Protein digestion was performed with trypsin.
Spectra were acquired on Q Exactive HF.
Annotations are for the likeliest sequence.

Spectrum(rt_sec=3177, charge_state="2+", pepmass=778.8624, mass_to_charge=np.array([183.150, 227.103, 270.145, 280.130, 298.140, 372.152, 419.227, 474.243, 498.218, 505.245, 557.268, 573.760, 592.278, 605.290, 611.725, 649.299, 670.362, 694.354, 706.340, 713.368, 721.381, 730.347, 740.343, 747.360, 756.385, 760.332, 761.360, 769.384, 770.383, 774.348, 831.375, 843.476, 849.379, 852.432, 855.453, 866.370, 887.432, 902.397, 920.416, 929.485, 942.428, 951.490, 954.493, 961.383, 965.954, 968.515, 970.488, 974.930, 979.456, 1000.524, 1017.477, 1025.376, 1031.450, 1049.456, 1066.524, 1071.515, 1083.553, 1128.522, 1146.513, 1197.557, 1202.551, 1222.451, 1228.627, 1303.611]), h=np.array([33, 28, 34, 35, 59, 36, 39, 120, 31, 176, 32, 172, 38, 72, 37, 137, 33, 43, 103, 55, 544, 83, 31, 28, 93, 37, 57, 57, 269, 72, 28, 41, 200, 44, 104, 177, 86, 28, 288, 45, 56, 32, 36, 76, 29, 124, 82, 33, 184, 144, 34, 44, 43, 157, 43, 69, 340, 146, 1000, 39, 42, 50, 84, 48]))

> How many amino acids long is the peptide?
Number of residues: 15.

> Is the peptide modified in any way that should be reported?
Yes. To report: carbamidomethylation on C13.

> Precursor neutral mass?
Evaluating 2 × (m/z − 1.00728) gives 1555.710 Da.

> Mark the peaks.
y4+ 505.245
y5+ +S 592.278
y6+ +G 649.299
y8+ +AE 849.379
y9+ +A 920.416
y10+ +E 1049.456
y11+ +P 1146.513
y11++ 573.760
b3+ +EAP 298.140
y7-H2O+ 760.332
y8-H2O+ 831.375
y9-H2O+ 902.397
y10-H2O+ 1031.450
b3-H2O+ 280.130
a3+ 270.145
int(PEAAE) 498.218

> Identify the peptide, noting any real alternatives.
EAPLPEAAEGSPC[Carbamidomethyl]TK
Reliability: 0.90
Lower-ranked matches: none

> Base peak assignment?
The peak at m/z 1146.513 is assigned to y11+, which represents the last 11 residues (PEAAEGSPCTK), charge 1+.

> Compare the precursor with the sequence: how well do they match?
The error is -5.5 ppm relative to the theoretical m/z of 778.8667.